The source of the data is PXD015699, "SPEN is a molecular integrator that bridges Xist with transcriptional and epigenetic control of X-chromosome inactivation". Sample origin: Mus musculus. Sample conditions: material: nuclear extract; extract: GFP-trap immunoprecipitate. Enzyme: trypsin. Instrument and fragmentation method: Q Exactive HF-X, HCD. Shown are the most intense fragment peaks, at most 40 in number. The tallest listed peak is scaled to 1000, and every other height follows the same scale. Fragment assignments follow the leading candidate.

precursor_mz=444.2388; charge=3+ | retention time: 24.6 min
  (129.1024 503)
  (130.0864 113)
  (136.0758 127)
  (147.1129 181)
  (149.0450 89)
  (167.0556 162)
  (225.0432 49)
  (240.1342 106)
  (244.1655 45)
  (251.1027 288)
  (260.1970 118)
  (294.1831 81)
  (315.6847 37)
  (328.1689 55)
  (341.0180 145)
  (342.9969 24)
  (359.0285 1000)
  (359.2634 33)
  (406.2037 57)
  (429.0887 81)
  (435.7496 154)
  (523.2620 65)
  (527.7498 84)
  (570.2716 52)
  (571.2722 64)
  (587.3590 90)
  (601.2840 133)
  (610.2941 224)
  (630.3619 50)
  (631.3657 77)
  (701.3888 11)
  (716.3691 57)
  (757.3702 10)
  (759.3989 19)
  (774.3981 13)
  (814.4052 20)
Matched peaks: y1-18 (129.1024); y1-17 (130.0864); y1 (147.1129); y2 (260.1970); y5^2 (294.1831); y3 (359.2634); b9-17^2 (527.7498); y5 (587.3590)
Top hit: NDKEKEPMVLK - fairly confident
PTMs: none
Mass error: -1.3 ppm
Intensity explained: 27%
From protein: Lysine-specific demethylase 3A (Kdm3a, Q6PCM1)
Protein positions: 1036-1046
Neutral mass: 1329.695 Da